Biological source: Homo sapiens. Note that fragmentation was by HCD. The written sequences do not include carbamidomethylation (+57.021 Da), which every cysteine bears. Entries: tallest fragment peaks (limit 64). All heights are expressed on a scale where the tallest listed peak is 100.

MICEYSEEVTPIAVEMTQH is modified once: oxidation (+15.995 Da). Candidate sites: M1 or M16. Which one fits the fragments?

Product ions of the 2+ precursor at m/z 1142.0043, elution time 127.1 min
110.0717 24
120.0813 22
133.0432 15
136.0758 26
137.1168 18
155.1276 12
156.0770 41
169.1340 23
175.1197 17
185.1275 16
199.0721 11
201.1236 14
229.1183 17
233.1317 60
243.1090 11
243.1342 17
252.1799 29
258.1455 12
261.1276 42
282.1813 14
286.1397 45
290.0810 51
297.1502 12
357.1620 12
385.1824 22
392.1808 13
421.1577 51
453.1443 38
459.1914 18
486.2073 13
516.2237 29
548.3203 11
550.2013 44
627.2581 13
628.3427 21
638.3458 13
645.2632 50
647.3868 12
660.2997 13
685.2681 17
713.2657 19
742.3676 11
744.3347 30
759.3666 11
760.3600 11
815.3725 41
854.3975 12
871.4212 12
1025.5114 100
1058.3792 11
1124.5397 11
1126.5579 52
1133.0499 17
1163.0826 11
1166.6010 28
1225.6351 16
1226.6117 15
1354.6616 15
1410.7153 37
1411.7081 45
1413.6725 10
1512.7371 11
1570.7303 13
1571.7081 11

Placement on M1 fits b3 at 421.1577, y9 at 1025.5114 and y10 at 1126.5579; placement on M16 does not. Answer: M1 (M[+15.9949]ICEYSEEVTPIAVEMTQH).

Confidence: 99%
Ion assignments:
1025.51 → y9
233.13 → a2
1126.56 → y10
421.16 → b3
290.08 → internal CE
645.26 → y5
550.20 → b4
261.13 → b2
815.37 → y7
156.08 → y1
453.14 → internal CEY
744.33 → y6
516.22 → y4
136.08 → imm Y
110.07 → imm H
385.18 → y3
713.27 → b5
229.12 → internal EV
685.27 → a5
1225.64 → y11
185.13 → internal IA
133.04 → imm C(cam)
1354.66 → y12
282.18 → internal PIA
201.12 → internal VT
1570.73 → y14
627.26 → y5-H2O
357.16 → b3-CH4SO
1058.38 → b8
742.37 → y13++